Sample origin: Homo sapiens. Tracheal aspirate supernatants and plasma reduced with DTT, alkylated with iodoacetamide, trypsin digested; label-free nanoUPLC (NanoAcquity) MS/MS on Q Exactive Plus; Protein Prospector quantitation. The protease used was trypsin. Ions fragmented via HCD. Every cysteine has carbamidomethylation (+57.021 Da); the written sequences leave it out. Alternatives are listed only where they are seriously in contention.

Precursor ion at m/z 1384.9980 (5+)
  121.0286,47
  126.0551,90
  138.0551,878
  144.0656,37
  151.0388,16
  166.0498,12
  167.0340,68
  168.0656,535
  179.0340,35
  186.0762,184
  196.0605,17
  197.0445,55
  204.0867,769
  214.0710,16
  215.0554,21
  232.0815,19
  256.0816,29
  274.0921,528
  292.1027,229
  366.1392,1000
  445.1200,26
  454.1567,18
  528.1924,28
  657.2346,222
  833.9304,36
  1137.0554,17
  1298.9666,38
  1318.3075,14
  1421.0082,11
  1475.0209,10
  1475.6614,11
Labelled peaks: none
Interpretation: no peptide assigned
Observed mass: 6919.954 Da